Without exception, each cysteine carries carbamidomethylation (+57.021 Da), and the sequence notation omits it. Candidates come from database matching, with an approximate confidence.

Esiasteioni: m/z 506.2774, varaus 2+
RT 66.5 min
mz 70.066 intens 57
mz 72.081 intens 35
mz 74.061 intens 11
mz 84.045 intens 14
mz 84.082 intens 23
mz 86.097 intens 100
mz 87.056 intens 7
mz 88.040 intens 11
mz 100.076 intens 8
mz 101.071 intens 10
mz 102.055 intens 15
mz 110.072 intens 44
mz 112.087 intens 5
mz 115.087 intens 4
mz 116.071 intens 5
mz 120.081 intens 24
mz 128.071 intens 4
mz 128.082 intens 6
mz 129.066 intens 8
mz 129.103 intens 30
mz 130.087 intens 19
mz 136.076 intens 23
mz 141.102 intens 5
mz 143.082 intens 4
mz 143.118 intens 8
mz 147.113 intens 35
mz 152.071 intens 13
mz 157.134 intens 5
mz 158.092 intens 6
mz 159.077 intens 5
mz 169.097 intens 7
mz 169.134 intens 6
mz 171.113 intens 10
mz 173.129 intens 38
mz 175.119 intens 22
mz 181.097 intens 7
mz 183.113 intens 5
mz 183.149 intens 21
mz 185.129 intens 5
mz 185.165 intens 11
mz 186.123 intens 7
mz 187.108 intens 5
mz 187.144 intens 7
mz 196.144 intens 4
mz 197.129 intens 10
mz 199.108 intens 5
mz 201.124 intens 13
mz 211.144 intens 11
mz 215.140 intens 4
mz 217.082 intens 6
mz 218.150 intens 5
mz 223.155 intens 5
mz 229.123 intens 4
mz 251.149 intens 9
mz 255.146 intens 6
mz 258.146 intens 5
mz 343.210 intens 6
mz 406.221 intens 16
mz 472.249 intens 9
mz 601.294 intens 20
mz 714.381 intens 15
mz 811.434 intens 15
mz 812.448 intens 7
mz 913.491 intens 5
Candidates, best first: {"SIPLEEAPR": "99%"}
Monoisotopic mass: 1010.5397 Da
Precursor error: +0.6 ppm
Matched intensity: 41%
Bond coverage: 6 of 8
Protein match: B box-type domain-containing protein (CELE_F25F8.1, P91272)
Precursor neutral mass: 1010.540 Da
Stretches of unproven order: S1-I2, A7-P8
Peak labels: {"y1": 175.119, "y3": 343.210, "y4": 472.249, "y5": 601.294, "y6": 714.381, "y7": 811.434, "y7 2+": 406.221, "b2": 201.124, "y1-NH3": 158.092, "y2-NH3": 255.146, "b2-H2O": 183.113, "a2": 173.129, "P immonium": 70.066, "E-H2O immonium": 84.045, "L/I immonium": 86.097, "E immonium": 102.055, "R-NH3 immonium": 112.087}

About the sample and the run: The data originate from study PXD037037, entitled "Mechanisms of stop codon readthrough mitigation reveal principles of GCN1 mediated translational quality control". Organisms in this study: Caenorhabditis elegans and Homo sapiens. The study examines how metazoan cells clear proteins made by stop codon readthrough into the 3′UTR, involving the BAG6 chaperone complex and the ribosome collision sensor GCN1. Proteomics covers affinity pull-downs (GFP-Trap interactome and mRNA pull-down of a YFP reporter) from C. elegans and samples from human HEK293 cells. Digestion: trypsin. Spectra from Q Exactive HF, fragmentation method HCD.